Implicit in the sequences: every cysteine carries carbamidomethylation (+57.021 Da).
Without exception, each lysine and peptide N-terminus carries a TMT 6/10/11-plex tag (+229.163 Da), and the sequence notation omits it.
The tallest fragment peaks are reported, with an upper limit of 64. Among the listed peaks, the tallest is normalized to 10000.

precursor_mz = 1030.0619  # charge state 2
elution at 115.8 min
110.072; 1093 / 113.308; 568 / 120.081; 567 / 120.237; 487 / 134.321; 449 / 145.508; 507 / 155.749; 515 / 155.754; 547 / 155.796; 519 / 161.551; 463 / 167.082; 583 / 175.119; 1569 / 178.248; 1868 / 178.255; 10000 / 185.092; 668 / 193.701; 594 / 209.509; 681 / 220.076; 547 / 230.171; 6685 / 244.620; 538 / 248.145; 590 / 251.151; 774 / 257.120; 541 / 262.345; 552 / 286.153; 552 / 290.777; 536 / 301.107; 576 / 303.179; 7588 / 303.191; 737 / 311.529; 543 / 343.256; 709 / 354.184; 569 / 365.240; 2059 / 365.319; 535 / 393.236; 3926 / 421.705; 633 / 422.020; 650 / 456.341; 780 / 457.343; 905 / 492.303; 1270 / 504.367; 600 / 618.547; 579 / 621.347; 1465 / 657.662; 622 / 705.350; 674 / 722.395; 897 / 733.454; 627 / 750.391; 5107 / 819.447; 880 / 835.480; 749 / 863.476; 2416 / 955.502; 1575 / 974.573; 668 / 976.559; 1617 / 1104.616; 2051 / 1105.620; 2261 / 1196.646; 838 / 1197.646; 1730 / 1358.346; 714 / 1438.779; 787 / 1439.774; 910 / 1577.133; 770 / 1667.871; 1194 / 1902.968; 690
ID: YVEEIIQHLTSVDGAR [high, 99%]
Modifications: only the fixed ones | Calculated monoisotopic mass: 2058.0949 Da | Intensity explained: 55% | Bonds covered: 10 of 15 | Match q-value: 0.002 | Protein match: Swt1-like HEPN domain-containing protein (Dhaf_0639, B8FV58) | Organism: Desulfitobacterium hafniense | Stretches of unproven order: H8-L9, T10-D13, G14-A15
Assigned peaks:
y1 175.119
y3 303.179
y7 705.350
y9 955.502
y11 1196.646
y13 1438.779
b1 393.236
b2 492.303
b3 621.347
b4 750.391
b5 863.476
b6 976.559
b7 1104.616
y3-NH3 286.153
a1 365.240
a4 722.395
a5 835.480
internal HL 251.151
imm. H 110.072
intact tag 230.171
b7 M+1 1105.620
y13 M+1 1439.774

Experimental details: The sample derives from Desulfitobacterium hafniense DCB-2. Conditions of this sample: strain: DCB-2; material: cells; extract: OFF-Gel peptide fraction; fraction: 02. For digestion, trypsin was used. Instrument: Orbitrap Fusion Lumos (fragmentation by HCD).